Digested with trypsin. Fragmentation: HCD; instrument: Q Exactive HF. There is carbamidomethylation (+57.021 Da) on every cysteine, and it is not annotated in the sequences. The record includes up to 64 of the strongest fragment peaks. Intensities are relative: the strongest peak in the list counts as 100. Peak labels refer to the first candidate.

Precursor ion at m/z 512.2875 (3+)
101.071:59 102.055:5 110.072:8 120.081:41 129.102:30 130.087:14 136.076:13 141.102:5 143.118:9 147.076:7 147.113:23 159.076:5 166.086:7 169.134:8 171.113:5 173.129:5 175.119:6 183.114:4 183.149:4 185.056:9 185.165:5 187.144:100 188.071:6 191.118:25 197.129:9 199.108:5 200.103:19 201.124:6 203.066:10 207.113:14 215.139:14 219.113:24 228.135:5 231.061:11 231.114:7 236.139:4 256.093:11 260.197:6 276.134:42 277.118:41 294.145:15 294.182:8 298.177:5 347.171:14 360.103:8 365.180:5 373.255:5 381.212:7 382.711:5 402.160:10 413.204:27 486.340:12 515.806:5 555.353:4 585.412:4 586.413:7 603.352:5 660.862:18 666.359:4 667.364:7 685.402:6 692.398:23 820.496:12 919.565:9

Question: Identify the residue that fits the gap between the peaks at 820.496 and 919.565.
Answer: Gap: 99.069 | Match: valine (V) | Residue mass: 99.068

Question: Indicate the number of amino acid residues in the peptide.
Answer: It has 14 residues.

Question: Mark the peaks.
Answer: {"Q immonium": 101.07, "F immonium": 120.08, "y(1)-H2O": 129.10, "y(1)-NH3": 130.09, "y(1)": 147.11, "a(2)": 187.14, "b(2)-H2O": 197.13, "b(2)": 215.14, "y(2)": 294.18, "y(5)++": 298.18, "y(3)": 381.21, "internal DSAQ": 402.16, "y(9)-NH3++": 515.81, "y(11)++": 603.35, "y(12)++": 660.86, "y(6)": 692.40, "y(7)": 820.50, "y(8)": 919.57}

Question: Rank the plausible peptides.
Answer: TLDSAQVKPTLSFK
Confidence: 99%

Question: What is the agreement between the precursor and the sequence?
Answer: A theoretical m/z of 512.2874 puts the error at +0.3 ppm.